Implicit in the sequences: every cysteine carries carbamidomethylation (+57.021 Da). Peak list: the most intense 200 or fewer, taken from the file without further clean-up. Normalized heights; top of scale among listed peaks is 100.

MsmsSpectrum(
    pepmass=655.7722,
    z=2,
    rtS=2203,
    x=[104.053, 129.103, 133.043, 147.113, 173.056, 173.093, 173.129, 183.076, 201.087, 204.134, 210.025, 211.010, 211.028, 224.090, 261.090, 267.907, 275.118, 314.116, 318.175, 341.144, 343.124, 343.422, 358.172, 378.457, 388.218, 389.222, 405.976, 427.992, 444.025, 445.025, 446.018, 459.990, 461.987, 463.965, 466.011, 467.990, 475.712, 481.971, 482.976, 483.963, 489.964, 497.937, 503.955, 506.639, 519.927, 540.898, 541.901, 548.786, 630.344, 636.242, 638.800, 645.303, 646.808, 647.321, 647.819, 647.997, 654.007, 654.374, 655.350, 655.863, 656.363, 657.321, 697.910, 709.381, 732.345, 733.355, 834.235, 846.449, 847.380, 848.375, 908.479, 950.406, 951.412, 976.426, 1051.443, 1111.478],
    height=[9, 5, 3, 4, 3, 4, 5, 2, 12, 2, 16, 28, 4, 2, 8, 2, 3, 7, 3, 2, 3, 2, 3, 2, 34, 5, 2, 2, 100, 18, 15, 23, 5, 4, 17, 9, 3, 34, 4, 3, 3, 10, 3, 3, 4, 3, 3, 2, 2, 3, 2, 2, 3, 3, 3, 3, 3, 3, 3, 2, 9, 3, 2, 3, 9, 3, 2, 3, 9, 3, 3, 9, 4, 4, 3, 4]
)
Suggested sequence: DGSTCCELPSGK (90%)
Modified residues: only the fixed ones
Error: +1.5 ppm
Explained intensity: 15%
Bonds covered: 7 of 11
Protein: Progranulin (GRN, P28799)
Species: Homo sapiens
Measured neutral mass: 1309.530 Da
Cleavage: one end was not made by the enzyme
Interpreted peaks:
147.11  y1+
204.13  y2+
388.22  y4+
630.34  y6+
950.41  y8+
475.71  y8++
1051.44  y9+
173.06  b2+
129.10  y1-H2O+
343.12  b4-H2O+
133.04  C(cam) immonium
389.22  y4+ M+1
951.41  y8+ M+1

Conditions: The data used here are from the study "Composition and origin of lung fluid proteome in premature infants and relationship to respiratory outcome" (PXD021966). Species: Homo sapiens. Experimental condition: material: tracheal aspirate; clinical group: intubated premature infant with lung injury. Proteins were subjected to digestion with trypsin. The instrument in this experiment was Q Exactive; ions were fragmented by HCD.